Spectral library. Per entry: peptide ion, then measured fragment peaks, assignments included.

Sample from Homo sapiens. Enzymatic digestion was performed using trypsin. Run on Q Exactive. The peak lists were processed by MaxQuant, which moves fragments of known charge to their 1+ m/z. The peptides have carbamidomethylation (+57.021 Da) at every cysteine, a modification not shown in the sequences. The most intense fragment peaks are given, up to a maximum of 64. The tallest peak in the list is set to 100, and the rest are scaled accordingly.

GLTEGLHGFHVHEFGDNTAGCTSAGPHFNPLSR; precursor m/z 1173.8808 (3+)
262.1499, 1 [y2] / 274.0924, 5 / 292.1013, 1 / 302.1558, 1 /
366.1392, 10 / 472.2855, 11 [y4] / 543.3222, 1 / 548.2852, 1 [y10 2+] /
586.3276, 11 [y5] / 642.3255, 2 [y12 2+] / 646.2464, 1 / 707.8442, 2 [b13 2+] /
708.3655, 6 [b7] / 733.3972, 5 [y6] / 750.8536, 2 [y14 2+] / 765.3887, 2 [b8] /
775.3895, 1 / 781.3832, 1 [b14 2+] / 840.1835, 1 / 867.4120, 1 [b16 2+] /
893.9082, 2 [y17 2+] / 894.4271, 1 / 912.4537, 2 [b9] / 924.9265, 1 /
952.9429, 1 / 965.9477, 1 [b18-H2O 2+] / 967.5034, 8 [y8] / 983.7818, 2 /
1001.4729, 2 [b19-H2O 2+] / 1021.5124, 2 [a10] / 1024.5381, 14 [y9] / 1031.5195, 1 [b10-H2O] /
1040.4756, 4 / 1049.5181, 2 [b10] / 1053.4645, 1 [y20 2+] / 1095.5768, 2 [y10] /
1118.9901, 1 [b21 2+] / 1147.3027, 1 / 1148.5885, 8 [b11] / 1162.5300, 2 /
1182.6053, 4 [y11] / 1197.5540, 1 / 1210.1108, 1 / 1283.6539, 4 [y12] /
1285.6365, 5 [b12] / 1304.5854, 4 [y24 2+] / 1385.6132, 1 [b27-NH3 2+] / 1398.1445, 1 [y26-NH3 2+] /
1406.6393, 2 [y26 2+] / 1414.6681, 2 [b13] / 1426.6448, 2 [y13-NH3] / 1475.1783, 2 [y27 2+] /
1475.6621, 6 / 1500.7045, 8 [y14] / 1501.6888, 2 / 1502.6459, 1 /
1524.6803, 2 [b29 2+] / 1571.7483, 6 [y15] / 1733.7990, 6 [b16] / 1786.8092, 2 [y17] /
1887.9403, 2 / 2372.0559, 9 [y22] / 3500.6143, 20 / 3518.6287, 100
How sure: almost certain

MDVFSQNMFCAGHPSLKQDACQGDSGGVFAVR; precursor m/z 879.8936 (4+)
244.1649, 5 / 247.0744, 100 [b2] / 299.1347, 4 / 318.1473, 5 [a3] /
330.1396, 10 [internal-SQN] / 334.1080, 4 / 342.1297, 4 / 345.1564, 4 /
345.2240, 3 [y3] / 346.1423, 62 [b3] / 362.1732, 9 [internal-DVF] / 465.2160, 4 /
471.1711, 5 / 492.2899, 5 [y4] / 685.2163, 9 / 705.4041, 5 [y7] /
768.3969, 4 / 792.4361, 32 [y8] / 798.3020, 3 / 827.8954, 13 /
830.3409, 13 / 844.7603, 5 / 855.7321, 9 / 873.7339, 10 /
874.0827, 9 / 899.0752, 5 [y25 3+] / 907.4600, 9 [y9] / 937.0866, 4 [y26 3+] /
937.4280, 13 / 943.4314, 9 / 945.4250, 4 / 964.4835, 44 [y10] /
974.1081, 11 / 974.4296, 20 / 980.1031, 10 / 1003.4540, 15 /
1008.7963, 17 [y28 3+] / 1050.7900, 4 / 1052.0087, 4 / 1056.5247, 8 /
1068.5258, 5 / 1074.5028, 31 / 1092.5400, 16 [y11] / 1129.5352, 14 /
1157.5613, 21 / 1162.0614, 5 / 1200.5428, 10 [y23-NH3 2+] / 1252.5740, 11 [y12] /
1285.5835, 4 / 1288.0874, 4 / 1323.6097, 9 [y13] / 1348.1082, 4 [y25 2+] /
1405.1320, 4 [y26 2+] / 1405.6348, 11 [y26 2+ isotope] / 1406.1119, 4 / 1438.6233, 9 [y14] /
1566.6837, 7 [y15] / 1974.9172, 14 [y19-NH3] / 1991.9554, 70 [y19] / 2185.0381, 28 /
2417.0994, 35 [y23] / 2564.1770, 39 [y24] / 3149.3611, 34 / 3171.4270, 38 [y29]
How sure: almost certain